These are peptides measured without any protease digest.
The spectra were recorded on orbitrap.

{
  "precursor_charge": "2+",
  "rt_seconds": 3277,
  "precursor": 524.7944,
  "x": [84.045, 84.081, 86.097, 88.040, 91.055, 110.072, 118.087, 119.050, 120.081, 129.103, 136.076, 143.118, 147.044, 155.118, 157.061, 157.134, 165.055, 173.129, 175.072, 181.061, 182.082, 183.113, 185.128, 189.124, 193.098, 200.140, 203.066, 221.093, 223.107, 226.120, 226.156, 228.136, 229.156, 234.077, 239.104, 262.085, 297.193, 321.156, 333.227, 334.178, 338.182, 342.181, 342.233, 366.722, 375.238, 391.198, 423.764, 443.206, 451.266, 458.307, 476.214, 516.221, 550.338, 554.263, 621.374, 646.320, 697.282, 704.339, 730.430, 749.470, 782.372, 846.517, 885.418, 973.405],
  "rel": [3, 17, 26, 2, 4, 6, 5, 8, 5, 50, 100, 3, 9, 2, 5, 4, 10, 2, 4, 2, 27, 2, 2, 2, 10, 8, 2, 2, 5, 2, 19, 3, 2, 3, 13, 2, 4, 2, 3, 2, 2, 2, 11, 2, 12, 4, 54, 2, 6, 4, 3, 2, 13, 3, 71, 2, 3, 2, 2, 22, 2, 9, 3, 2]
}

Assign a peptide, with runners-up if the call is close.
SDPKAVLRY
Certainty: 99%
Other candidates: none

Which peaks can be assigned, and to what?
182.082 y1; 338.182 y2; 451.266 y3; 550.338 y4; 621.374 y5; 749.470 y6; 375.238 y6 2+; 846.517 y7; 423.764 y7 2+; 203.066 b2; 321.156 y2-NH3; 366.722 y6-NH3 2+; 175.072 a2; 200.140 int. KA; 226.156 int. PK; 297.193 int. PKA; 84.081 imm K-NH3; 86.097 imm L/I; 88.040 imm D; 136.076 imm Y

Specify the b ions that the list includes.
b2.

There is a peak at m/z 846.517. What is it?
Peak m/z 846.517 -> y7: the last 7 residues (PKAVLRY), charge 1+.